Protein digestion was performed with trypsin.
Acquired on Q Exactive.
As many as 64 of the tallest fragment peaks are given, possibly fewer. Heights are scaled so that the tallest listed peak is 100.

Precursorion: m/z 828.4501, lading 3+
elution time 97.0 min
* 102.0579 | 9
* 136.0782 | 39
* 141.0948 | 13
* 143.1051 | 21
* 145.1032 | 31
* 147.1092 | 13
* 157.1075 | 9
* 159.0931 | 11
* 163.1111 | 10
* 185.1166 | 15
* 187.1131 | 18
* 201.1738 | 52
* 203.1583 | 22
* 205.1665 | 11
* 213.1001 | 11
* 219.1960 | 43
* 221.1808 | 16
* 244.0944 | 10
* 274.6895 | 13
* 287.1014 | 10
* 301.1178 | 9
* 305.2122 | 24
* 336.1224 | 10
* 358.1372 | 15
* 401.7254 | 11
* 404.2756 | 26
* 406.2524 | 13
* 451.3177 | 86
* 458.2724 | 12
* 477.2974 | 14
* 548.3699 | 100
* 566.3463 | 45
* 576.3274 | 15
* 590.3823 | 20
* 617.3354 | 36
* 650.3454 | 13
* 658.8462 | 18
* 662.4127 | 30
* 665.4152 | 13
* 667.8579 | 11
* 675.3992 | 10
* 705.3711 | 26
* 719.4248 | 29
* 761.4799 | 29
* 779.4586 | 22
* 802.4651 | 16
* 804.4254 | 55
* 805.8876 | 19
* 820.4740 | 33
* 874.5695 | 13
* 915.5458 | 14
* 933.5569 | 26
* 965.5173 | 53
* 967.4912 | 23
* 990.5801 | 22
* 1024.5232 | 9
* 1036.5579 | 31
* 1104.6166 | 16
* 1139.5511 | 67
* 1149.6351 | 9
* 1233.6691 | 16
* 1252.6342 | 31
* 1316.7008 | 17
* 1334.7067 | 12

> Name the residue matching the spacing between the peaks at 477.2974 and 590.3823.
Gap: 113.0849 | Match: leucine or isoleucine (L/I) | Residue mass: 113.0841

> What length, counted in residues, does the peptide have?
18 residues in total.

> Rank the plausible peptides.
1. (+304.21)-TALETLGNETLAGENVDK(+304.21), probability 0.99

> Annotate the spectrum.
- intact tag, 305.2122
- y1, 451.3177
- b2, 477.2974
- y2, 566.3463
- b3, 590.3823
- y9-NH3²⁺, 617.3354
- y3, 665.4152
- b4, 719.4248
- y4, 779.4586
- b5-H2O, 802.4651
- b5, 820.4740
- b6-H2O, 915.5458
- b6, 933.5569
- y6, 965.5173
- b7, 990.5801
- y7, 1036.5579
- b8, 1104.6166
- y8, 1149.6351
- b9, 1233.6691
- b10-H2O, 1316.7008
- b10, 1334.7067